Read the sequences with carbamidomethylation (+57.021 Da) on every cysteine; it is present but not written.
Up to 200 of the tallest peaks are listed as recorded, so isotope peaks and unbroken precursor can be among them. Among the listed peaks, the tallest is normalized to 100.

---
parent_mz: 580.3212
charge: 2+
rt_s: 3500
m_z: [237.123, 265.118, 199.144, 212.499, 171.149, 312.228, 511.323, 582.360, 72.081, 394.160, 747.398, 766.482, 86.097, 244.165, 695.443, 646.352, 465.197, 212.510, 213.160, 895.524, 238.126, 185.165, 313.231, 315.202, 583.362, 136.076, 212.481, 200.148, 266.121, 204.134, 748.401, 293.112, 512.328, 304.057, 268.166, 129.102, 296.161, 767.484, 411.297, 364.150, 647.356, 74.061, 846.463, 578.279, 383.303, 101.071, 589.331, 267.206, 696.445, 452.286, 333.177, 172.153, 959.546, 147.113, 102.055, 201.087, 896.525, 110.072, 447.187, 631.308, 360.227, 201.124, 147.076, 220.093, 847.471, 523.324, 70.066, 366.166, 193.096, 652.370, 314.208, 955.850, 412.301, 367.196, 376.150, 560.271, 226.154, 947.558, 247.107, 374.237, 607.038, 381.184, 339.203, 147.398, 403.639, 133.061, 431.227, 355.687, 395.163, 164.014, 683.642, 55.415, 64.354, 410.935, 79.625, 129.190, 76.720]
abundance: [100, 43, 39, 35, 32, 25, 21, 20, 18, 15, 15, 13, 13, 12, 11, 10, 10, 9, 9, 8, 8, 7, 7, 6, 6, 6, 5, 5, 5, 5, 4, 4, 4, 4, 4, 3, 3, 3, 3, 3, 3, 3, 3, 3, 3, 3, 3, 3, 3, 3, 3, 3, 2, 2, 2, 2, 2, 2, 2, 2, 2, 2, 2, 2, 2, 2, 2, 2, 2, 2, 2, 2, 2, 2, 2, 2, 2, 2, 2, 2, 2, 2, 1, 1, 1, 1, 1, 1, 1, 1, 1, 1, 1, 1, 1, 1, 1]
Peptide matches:
1. TYEALAPVAPK [confident, 99%]
Mods: none
Elemental formula: C54H86N12O16
Theoretical neutral mass: 1158.6285 Da
Mass error: -0.5 ppm
Bond coverage: 8 of 10
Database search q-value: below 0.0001
Order taken from the database: T1-Y2, P7-V8
Identified fragments:
237.123 a2
265.118 b2
511.323 y5
582.360 y6
72.081 immonium V
394.160 b3
766.482 y8
86.097 immonium L/I
244.165 y2
695.443 y7
465.197 b4
895.524 y9
238.126 a2 isotope
315.202 y3
583.362 y6 isotope
136.076 immonium Y
266.121 b2 isotope
293.112 internal-YE
512.328 y5 isotope
268.166 internal-APV
129.102 y1-H2O
767.484 y8 isotope
364.150 internal-YEA
74.061 a1
578.279 b5
696.445 y7 isotope
147.113 y1
102.055 immonium E
201.087 internal-EA
896.525 y9 isotope
447.187 b4-H2O
631.308 b6-H2O
70.066 immonium P
366.166 a3
376.150 b3-H2O
560.271 b5-H2O
226.154 y2-H2O
247.107 b2-H2O
339.203 internal-APVA
395.163 b3 isotope
Probably mixed in: VVLVTGGGTGLGK (2+, m/z 579.35): b2 199.144, y2 204.134, b3 312.228, y4 374.237, b4 411.297, y7 589.331, y8 646.352, y9 747.398, y10 846.463, y11 959.546

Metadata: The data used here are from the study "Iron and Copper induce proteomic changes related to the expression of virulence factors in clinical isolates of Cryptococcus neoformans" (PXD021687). Source species: Cryptococcus neoformans VNI. The sample: strain: clinical isolate 2807 (VNI); material: cytoplasmic protein extract of yeast cells; medium: minimal medium. The peptides result from digestion with trypsin. Spectra were acquired on Q Exactive HF.